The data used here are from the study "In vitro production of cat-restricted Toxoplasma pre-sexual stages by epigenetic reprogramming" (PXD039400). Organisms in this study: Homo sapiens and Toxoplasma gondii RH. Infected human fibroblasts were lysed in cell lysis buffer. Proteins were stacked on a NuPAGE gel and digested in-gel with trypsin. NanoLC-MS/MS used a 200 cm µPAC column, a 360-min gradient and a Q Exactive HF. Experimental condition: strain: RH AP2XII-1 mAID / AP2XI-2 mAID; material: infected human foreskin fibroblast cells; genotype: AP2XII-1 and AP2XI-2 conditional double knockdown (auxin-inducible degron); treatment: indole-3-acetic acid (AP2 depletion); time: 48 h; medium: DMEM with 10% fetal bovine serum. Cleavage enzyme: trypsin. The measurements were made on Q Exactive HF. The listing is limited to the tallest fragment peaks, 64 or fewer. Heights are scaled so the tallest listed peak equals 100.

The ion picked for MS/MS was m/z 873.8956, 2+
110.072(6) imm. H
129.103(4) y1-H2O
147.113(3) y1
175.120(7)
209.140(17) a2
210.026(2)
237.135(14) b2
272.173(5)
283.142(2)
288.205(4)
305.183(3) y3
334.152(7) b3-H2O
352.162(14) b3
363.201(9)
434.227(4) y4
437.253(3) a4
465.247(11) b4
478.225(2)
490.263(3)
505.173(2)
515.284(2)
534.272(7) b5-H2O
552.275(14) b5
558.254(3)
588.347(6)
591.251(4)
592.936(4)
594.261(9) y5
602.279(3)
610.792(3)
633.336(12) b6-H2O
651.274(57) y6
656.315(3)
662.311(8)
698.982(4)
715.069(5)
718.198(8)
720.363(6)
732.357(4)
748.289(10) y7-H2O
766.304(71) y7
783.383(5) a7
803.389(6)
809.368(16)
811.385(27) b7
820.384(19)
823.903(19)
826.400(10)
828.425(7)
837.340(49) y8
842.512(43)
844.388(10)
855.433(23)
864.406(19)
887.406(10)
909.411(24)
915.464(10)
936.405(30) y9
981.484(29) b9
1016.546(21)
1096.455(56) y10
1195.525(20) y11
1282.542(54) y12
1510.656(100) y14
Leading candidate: HVDLSVC(cam)VAN(deam)GC(cam)ESAK, probability 99%
Modified residues: carbamidomethylation on C7, deamidation on N10 and carbamidomethylation on C12 | Chemical formula: C70H115N21O27S2 | Monoisotopic mass: 1745.7713 Da | Intensity explained: 66% | Observed mass: 1745.777 Da | Order not fixed by the main ion series: H1-V2, S14-A15